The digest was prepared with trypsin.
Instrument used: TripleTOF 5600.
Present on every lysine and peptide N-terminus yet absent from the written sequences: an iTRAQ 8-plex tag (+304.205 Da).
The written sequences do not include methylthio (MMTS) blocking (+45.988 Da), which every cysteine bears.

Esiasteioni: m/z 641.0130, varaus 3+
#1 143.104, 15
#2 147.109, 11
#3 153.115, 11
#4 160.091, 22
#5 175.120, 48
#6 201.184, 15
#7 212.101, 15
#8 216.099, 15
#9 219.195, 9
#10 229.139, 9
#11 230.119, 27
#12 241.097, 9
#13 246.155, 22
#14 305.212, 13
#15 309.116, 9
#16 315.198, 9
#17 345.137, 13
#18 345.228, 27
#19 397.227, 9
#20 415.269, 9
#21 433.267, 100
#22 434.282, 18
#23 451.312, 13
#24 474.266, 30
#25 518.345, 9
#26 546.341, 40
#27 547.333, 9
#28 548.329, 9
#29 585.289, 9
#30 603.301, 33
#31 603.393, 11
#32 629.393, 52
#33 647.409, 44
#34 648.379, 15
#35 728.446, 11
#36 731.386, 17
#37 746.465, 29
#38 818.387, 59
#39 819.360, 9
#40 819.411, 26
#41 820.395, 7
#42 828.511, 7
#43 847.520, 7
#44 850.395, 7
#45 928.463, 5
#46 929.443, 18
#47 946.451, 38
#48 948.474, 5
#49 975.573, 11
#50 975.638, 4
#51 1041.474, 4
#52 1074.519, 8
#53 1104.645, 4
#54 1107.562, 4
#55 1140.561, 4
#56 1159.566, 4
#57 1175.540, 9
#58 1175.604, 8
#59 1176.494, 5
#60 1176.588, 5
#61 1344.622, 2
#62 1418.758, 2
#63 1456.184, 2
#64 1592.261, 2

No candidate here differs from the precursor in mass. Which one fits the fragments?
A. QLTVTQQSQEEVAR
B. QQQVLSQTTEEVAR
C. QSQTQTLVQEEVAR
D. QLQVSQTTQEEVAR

Answer: A
b and y ions with a match: 13 for A, 6 for B, 6 for C and 6 for D.

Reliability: confident, 99%
Identified fragments:
175.120: y(1)
216.099: int. QS
246.155: y(2)
305.212: whole tag
345.137: int. SQE
345.228: y(3)
433.267: b(1)
474.266: y(4)
585.289: y(5)-H2O
603.301: y(5)
629.393: b(3)-H2O
647.409: b(3)
746.465: b(4)
818.387: y(7)
847.520: b(5)
928.463: y(8)-H2O
929.443: y(8)-NH3
946.451: y(8)
975.573: b(6)
1074.519: y(9)